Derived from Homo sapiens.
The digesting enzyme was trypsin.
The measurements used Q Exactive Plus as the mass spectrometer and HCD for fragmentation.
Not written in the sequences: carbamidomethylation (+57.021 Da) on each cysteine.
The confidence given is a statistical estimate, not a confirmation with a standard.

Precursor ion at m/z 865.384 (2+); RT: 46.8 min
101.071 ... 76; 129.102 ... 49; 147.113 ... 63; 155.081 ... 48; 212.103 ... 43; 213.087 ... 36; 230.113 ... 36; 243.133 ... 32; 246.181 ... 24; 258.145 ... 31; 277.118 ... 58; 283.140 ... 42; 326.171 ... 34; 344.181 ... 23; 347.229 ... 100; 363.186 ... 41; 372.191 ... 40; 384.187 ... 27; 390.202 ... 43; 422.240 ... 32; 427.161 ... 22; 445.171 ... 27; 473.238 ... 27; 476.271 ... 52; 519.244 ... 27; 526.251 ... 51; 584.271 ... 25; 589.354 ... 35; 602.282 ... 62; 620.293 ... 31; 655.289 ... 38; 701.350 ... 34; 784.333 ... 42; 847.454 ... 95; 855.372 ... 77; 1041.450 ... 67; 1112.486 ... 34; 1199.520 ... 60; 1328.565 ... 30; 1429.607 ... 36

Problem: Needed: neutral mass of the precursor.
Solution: It comes to 1728.753 Da, via (m/z − 1.00728) × 2.

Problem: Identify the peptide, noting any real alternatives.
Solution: ATQTESAWAEEYSEK
Estimated probability: 99%

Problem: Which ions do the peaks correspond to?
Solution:
imm Q 101.071
y1-H2O 129.102
y1 147.113
b2-H2O 155.081
y2-H2O 258.145
b3-H2O 283.140
y3 363.186
b4-H2O 384.187
y4 526.251
y5 655.289
y6 784.333
y7 855.372
y8 1041.450
y9 1112.486
y10 1199.520
y11 1328.565
y12 1429.607

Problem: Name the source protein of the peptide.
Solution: Protein FAM117B (FAM117B, Q6P1L5), residues 249 to 263.